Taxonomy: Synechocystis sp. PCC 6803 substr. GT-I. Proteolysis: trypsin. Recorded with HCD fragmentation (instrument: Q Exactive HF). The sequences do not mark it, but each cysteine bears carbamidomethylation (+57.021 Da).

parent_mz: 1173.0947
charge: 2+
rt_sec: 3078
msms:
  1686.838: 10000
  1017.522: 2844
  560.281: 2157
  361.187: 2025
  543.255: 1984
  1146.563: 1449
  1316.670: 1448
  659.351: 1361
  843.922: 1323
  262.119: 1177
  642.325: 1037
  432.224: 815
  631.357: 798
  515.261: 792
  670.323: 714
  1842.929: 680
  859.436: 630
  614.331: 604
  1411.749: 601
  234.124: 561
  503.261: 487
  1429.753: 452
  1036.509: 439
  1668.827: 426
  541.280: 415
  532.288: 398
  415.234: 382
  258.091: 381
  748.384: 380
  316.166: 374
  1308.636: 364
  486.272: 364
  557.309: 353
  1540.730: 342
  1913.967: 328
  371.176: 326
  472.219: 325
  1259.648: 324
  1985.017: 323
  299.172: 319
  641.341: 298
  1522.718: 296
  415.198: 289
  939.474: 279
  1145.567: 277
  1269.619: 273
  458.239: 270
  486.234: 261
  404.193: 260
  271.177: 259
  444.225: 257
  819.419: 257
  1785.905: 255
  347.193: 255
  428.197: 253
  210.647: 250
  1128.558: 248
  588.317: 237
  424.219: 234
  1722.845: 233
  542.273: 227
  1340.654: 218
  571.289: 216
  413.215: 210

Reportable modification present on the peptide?
No reportable modification.

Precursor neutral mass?
2344.175 Da, calculated as (m/z − 1.00728) × 2.

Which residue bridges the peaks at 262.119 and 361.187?
The gap amounts to 99.068; the matching residue is valine (V) at residue mass 99.068.

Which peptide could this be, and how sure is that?
NFVAAGVPCLGIEPTASTAAAAEK - confident

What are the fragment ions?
{"1686.838": "y17", "1017.522": "y11", "560.281": "b6", "361.187": "b3", "543.255": "b6-NH3", "1146.563": "y12", "1316.670": "y14", "659.351": "b7", "843.922": "y17^2", "262.119": "b2", "642.325": "b7-NH3", "432.224": "b4", "631.357": "a7", "670.323": "int PCLGIE", "1842.929": "y19", "1411.749": "y15-H2O", "234.124": "a2", "503.261": "b5", "1429.753": "y15", "1668.827": "y17-H2O", "541.280": "int PCLGI", "532.288": "a6", "258.091": "int PC", "748.384": "y8", "1913.967": "y20", "371.176": "int PCL", "1259.648": "y13", "1985.017": "y21", "299.172": "int VAAG", "641.341": "b7-H2O", "415.198": "b4-NH3", "486.234": "b5-NH3", "444.225": "int CLGI", "819.419": "y9", "347.193": "y3", "428.197": "int PCLG", "1128.558": "y12-H2O", "542.273": "b6-H2O"}

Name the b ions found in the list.
b2, b3, b4, b5, b6 and b7.

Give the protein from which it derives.
Slr1610 protein (slr1610, P72888), residues 141 to 164.

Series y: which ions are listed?
y3, y8, y9, y11, y12, y13, y14, y15, y17, y19, y20 and y21.

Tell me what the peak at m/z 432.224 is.
At m/z 432.224 the ion is b4, which denotes the first 4 residues (NFVA), charge 1+.